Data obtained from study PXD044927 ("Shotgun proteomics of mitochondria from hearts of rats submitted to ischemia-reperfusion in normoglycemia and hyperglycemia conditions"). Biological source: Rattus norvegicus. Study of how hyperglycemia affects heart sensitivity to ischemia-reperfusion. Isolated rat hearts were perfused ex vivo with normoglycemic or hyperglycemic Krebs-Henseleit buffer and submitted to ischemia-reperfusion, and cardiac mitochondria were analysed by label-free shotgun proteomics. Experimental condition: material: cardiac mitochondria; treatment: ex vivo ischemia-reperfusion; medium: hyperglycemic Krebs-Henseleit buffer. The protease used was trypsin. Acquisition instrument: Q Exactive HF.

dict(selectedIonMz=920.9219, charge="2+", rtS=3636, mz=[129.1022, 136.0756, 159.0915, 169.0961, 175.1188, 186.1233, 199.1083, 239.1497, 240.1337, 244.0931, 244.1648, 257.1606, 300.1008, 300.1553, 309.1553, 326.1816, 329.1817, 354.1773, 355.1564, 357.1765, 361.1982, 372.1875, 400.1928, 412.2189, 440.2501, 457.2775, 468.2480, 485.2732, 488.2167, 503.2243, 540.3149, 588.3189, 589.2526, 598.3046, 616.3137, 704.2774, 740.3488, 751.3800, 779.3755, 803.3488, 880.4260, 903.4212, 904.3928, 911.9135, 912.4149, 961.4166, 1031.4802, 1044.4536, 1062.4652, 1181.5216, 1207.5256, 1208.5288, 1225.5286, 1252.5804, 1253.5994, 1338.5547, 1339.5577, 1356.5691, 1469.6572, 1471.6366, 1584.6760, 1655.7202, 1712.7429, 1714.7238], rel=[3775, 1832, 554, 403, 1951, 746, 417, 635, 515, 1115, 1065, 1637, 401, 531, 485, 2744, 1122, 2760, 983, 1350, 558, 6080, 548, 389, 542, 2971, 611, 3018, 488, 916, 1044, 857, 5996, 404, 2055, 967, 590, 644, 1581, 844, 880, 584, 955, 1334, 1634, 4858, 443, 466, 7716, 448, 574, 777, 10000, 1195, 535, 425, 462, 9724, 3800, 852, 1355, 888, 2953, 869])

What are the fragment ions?
175.1188: y(1) +R
361.1982: y(2) +W
589.2526: y(3) +C(+125.05)
704.2774: y(4) +D
803.3488: y(5) +V
904.3928: y(6) +T
961.4166: y(7) +G
1062.4652: y(8) +T
1225.5286: y(9) +Y
1356.5691: y(10) +M
1469.6572: y(11) +I
1584.6760: y(12) +D
1655.7202: y(13) +A
1712.7429: y(14) +G
186.1233: b(2) +KG
257.1606: b(3) +A
372.1875: b(4) +D
485.2732: b(5) +I
616.3137: b(6) +M
779.3755: b(7) +Y
880.4260: b(8) +T
1252.5804: b(12)
1044.4536: y(8)-H2O
1207.5256: y(9)-H2O
1338.5547: y(10)-H2O
1339.5577: y(10)-NH3
169.0961: b(2)-NH3
239.1497: b(3)-H2O
240.1337: b(3)-NH3
354.1773: b(4)-H2O
355.1564: b(4)-NH3
468.2480: b(5)-NH3
598.3046: b(6)-H2O
457.2775: a(5)
588.3189: a(6)
751.3800: a(7)
911.9135: parent-H2O^2
912.4149: parent-NH3^2
244.0931: internal GAD
300.1553: internal ADI
357.1765: internal GADI
136.0756: imm Y
159.0915: imm W
1208.5288: y(9)-H2O iso1

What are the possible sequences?
KGADIMYTGTVDC(+125.05)WR
Certainty: almost certain
Next best: -

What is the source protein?
ADP/ATP translocase 1 (Slc25a4, Q05962), residues 245 to 259.